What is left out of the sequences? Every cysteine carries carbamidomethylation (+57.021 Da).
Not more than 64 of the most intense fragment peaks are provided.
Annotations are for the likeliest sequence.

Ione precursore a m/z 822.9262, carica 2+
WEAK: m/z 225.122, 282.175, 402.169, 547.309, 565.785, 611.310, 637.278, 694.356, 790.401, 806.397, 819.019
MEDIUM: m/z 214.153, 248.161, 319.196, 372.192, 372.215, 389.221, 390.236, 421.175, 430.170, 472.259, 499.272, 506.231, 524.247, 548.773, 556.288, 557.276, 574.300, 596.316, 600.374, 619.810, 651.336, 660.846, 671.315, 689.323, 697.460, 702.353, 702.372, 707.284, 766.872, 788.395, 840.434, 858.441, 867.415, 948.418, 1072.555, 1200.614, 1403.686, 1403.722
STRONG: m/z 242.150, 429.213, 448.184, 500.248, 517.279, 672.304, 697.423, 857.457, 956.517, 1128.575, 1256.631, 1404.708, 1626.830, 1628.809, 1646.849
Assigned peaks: {"y7": 697.423, "y8": 857.457, "y13": 1256.631, "y11": 1128.575, "b4-NH3": 429.213, "y9": 956.517, "b2": 242.150, "b5-NH3": 500.248, "b5": 517.279, "b7-NH3": 672.304, "b3-NH3": 372.192, "a2": 214.153, "b8": 788.395, "y14++": 702.353, "b7": 689.323, "b9": 948.418, "y4": 390.236, "y3": 319.196, "y6": 600.374, "b3": 389.221, "y2": 248.161, "b5-H2O": 499.272, "b7-H2O": 671.315, "b6-NH3": 557.276, "y13-H2O++": 619.810, "y8-NH3": 840.434, "b6-H2O": 556.288, "b6": 574.300, "y14": 1403.686, "b2-NH3": 225.122}
Proposed peptides:
  QIFGAGDVCPPIAATK, probability 99%
Modifications: only the fixed ones | Formula: C73H117N19O22S | Calculated monoisotopic mass: 1643.8341 Da | Precursor error: +2.3 ppm | Bond coverage: 11 of 15 | Protein match: 3-oxoacyl-[acyl-carrier-protein] synthase 1 (fabB, Q57A94) | Protein's organism: Brucella abortus | Observed mass: 1643.838 Da | Residues whose order the peaks leave open: Q1-I2, G4-A5, P11-I12, T15-K16

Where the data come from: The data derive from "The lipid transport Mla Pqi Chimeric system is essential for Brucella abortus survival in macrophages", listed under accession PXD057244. The sample analysed here came from Brucella abortus. Proteins were subjected to digestion with trypsin. Acquisition instrument: timsTOF Pro.